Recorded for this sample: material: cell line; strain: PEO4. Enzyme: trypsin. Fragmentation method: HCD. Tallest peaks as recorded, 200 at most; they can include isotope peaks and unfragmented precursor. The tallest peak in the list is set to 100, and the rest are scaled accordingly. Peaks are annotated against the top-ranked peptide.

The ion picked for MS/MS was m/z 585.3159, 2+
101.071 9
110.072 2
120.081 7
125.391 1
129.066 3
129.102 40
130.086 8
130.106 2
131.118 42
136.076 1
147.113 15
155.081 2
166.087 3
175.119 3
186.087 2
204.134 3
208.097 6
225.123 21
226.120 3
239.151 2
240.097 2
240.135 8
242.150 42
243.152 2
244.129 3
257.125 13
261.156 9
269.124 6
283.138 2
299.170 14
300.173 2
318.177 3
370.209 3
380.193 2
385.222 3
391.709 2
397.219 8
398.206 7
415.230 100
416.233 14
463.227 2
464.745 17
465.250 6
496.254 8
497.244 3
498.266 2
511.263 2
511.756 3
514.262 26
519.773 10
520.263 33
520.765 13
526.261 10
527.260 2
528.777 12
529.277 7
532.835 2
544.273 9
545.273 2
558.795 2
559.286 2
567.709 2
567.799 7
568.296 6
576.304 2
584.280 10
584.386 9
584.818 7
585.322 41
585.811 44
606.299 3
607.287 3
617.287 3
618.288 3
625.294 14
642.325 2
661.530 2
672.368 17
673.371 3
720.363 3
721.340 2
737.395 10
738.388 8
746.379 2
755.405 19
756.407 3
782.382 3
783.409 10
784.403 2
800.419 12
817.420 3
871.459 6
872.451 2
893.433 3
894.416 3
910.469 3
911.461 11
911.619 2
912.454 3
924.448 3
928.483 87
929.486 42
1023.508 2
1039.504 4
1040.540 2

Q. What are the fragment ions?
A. y(1) +K 147.113 | y(2) +N 261.156 | y(3) +G 318.177 | y(4) +P 415.230 | y(5) +E 544.273 | y(6) +K 672.368 | y(7) +Q 800.419 | y(8) +A 871.459 | y(9) +G 928.483 | y(9)++ 464.745 | y(10)++ +Q 528.777 | b(2) +IQ 242.150 | b(3) +G 299.170 | b(4) +A 370.209 | b(5) +Q 498.266 | b(7) +KE 755.405 | y(1)-H2O 129.102 | y(1)-NH3 130.086 | y(2)-NH3 244.129 | y(4)-H2O 397.219 | y(4)-NH3 398.206 | y(5)-H2O 526.261 | y(7)-H2O++ 391.709 | y(9)-H2O 910.469 | y(9)-NH3 911.461 | y(10)-H2O++ 519.773 | y(10)-NH3++ 520.263 | b(2)-NH3 225.123 | b(7)-H2O 737.395 | internal-GA 129.066 | internal-PG 155.081 | internal-QG 186.087 | internal-QGA 257.125 | internal-PGN 269.124 | internal-GAQK 385.222 | Imm-Q 101.071 | y(1)-H2O isotope 130.106 | b(2) isotope 243.152 | b(3) isotope 300.173 | y(4) isotope 416.233 | y(9)++ isotope 465.250 | y(10)-NH3++ isotope 520.765 | y(5)-H2O isotope 527.260 | y(10)++ isotope 529.277 | y(5) isotope 545.273 | y(6) isotope 673.371 | b(7) isotope 756.407 | y(9) isotope 929.486

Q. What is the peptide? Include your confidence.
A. {"IQGAQKEPGNK": 0.99}

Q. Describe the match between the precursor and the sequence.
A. Theoretical m/z 585.3173; mass error -2.4 ppm.

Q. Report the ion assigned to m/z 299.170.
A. The signal at m/z 299.170 is annotated b(3): the first 3 residues (IQG), charge 1+.

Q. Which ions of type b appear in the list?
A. b2, b3, b4, b5 and b7.